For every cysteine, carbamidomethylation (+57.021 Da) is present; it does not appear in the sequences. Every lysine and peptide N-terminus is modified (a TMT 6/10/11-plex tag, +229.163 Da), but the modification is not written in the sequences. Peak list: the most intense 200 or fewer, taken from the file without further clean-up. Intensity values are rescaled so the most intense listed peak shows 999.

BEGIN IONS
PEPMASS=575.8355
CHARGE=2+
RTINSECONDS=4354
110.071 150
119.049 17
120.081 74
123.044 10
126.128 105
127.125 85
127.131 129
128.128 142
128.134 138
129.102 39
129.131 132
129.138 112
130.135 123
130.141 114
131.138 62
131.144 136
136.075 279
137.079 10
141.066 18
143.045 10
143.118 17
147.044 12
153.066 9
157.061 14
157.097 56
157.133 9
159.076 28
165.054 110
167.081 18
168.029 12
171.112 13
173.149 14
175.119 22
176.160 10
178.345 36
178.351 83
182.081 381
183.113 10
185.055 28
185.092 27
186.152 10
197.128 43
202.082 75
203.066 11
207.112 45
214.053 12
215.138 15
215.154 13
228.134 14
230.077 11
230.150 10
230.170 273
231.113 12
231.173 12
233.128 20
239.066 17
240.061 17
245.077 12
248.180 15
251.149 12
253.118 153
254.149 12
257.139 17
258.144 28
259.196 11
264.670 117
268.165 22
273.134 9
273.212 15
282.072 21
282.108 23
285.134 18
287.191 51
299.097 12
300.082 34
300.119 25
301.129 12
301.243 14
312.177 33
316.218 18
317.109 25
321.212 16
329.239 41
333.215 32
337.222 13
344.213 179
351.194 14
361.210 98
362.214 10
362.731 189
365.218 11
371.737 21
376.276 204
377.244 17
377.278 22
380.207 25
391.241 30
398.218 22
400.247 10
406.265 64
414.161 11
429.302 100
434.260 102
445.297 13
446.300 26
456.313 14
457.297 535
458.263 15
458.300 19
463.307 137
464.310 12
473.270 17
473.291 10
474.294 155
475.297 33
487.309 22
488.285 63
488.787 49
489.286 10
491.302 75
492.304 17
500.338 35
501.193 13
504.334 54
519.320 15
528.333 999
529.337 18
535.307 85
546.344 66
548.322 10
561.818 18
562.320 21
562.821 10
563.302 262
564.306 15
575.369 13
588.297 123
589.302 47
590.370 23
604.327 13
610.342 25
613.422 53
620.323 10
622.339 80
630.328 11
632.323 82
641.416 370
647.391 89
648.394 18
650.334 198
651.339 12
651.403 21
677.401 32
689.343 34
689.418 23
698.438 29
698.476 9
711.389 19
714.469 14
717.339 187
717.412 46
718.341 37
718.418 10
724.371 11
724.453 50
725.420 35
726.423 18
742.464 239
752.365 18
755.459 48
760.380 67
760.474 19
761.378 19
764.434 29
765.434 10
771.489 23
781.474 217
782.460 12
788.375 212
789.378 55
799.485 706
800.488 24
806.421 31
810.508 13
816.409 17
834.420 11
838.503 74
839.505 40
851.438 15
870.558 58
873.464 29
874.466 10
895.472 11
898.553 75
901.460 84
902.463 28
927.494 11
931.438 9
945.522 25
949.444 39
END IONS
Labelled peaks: 528.333: b3; 799.485: b6; 457.297: b2; 182.081: y1; 641.416: b4; 136.075: imm. Y; 230.170: whole tag; 742.464: b5; 781.474: b6-H2O; 344.213: b1; 253.118: y2; 128.128: reporter; 128.134: reporter; 131.144: reporter; 129.131: reporter; 127.131: reporter; 130.135: reporter; 130.141: reporter; 129.138: reporter; 126.128: reporter; 429.302: a2; 127.125: reporter; 898.553: b7; 131.138: reporter; 870.558: a7; 157.097: int(GV); 613.422: a4; 724.453: b5-H2O; 197.128: int(IT-H2O); 129.102: int(GV-CO); 500.338: a3; 258.144: int(TGV); 159.076: int(TG); 800.488: b6 M+1; 771.489: a6; 458.300: b2 M+1; 529.337: b3 M+1; 316.218: a1; 141.066: int(TG-H2O); 143.118: int(VA-CO); 215.138: int(IT); 714.469: a5; 228.134: int(GVA); 171.112: int(VA); 231.173: whole tag M+1; 782.460: b6-NH3; 137.079: imm. Y M+1
Top candidate: NIAITGVAY, probability 0.99
Molecular formula: C50[13C]4H88N11[15N]O15
Theoretical neutral mass: 1149.6597 Da
Precursor mass error: -2.8 ppm
Backbone bonds with an ion: 8 of 8
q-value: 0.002

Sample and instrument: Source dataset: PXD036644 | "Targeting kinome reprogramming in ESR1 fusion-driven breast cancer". The study's record names Homo sapiens and Mus musculus. The sample: material: patient-derived xenograft tumor; clinical group: ER-positive breast cancer; fraction: 04. The sample was digested using trypsin. Fragmentation was carried out by HCD, with LTQ Orbitrap as the instrument.